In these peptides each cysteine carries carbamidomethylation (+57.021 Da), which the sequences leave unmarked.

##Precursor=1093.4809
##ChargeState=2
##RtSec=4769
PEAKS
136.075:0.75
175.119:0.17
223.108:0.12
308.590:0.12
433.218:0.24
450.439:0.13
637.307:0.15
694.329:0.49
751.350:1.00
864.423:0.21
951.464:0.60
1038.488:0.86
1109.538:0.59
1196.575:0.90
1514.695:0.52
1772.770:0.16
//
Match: YSYGGGSGGGFSASSLGGGFGGGSR 0.99
Modified residues: none; Molecular formula: C93H132N28O34; Error: +0.5 ppm; Backbone bonds with an ion: 12 of 24; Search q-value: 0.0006; Species: Homo sapiens; Specificity: one end was not made by the enzyme
Peak annotations: {"751.35": "y9", "1196.58": "y14", "1038.49": "y12", "136.08": "imm. Y", "951.46": "y11", "1109.54": "y13", "1514.70": "y18", "694.33": "y8", "433.22": "y5", "864.42": "y10", "175.12": "y1", "1772.77": "y22", "637.31": "y7", "223.11": "a2"}

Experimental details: Sampled organism(s): Arabidopsis thaliana. Sample conditions: material: seedlings; genotype: expressing LTi6b-GFP; treatment: control bait LTi6b-GFP; time: 10 days old; extract: GFP-Trap immunoprecipitation, on-bead trypsin digest. Protease used: trypsin. Fragmentation was carried out by HCD, with Q Exactive as the instrument.